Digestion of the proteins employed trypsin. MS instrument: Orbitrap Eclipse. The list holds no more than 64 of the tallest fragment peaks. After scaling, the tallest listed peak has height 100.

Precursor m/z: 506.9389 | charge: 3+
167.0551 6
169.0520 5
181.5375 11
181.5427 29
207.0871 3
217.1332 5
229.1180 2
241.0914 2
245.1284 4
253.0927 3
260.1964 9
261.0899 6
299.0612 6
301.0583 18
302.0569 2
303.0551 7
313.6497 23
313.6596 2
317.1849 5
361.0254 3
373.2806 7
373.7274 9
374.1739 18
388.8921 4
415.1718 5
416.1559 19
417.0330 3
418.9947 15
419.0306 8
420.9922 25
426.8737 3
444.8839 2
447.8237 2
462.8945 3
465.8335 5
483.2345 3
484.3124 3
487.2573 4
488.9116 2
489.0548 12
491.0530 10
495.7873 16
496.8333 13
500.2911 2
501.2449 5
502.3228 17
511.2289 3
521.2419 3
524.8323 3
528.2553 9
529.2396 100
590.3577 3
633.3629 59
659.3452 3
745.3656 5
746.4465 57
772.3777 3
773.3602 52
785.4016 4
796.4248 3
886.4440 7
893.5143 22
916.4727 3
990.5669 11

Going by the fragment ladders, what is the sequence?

The precursor ion at m/z 506.9389 carries charge 3+, so its neutral mass is 1517.795 Da.

y ions in order from the C-terminus, measured from water plus a proton (19.018):
y2 260.1964: +241.1786 = a gap that may be K + L/I (this step gives no order)
y3 373.2806: +113.0842 = L/I
y4 502.3228: +129.0422 = E
y5 633.3629: +131.0401 = M
y6 746.4465: +113.0836 = L/I
y7 893.5143: +147.0678 = F
y8 990.5669: +97.0526 = P
Remainder from the last y ion to MH+: 528.24 = residues left unassigned

In the b series, reading runs from the N-terminus and begins at a proton (1.007):
b2 253.0927: +252.0854 = a gap that may be D + H (this step gives no order)
b3 416.1559: +163.0632 = Y
b4 529.2396: +113.0837 = L/I
b6 773.3602: +244.1206 = a gap that may be F + P, or L/I + M (this step gives no order)
b7 886.4440: +113.0838 = L/I

Result: [gap 252.0854]YLPFLMEL[gap 241.1786], incomplete where a mass is shown. Any L could be I.

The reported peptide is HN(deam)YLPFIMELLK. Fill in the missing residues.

252.0854 = HN(deam) (calculated 252.086)
241.1786 = LK (calculated 241.179)
Its calculated mass is 1517.795 Da, and the precursor gives 1517.795.

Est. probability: 98%
Labelled peaks:
internal PF-CO: 217.1332
internal PF: 245.1284
b2: 253.0927
y2: 260.1964
internal ME: 261.0899
b5(2+): 313.6497
y5(2+): 317.1849
y3: 373.2806
y6(2+): 373.7274
internal IME: 374.1739
b3: 416.1559
y4-H2O: 484.3124
internal IMEL: 487.2573
y8(2+): 495.7873
a4: 501.2449
y4: 502.3228
b4-H2O: 511.2289
internal FIME: 521.2419
b4: 529.2396
y5: 633.3629
a6: 745.3656
y6: 746.4465
b6: 773.3602
b7: 886.4440
y7: 893.5143
y8: 990.5669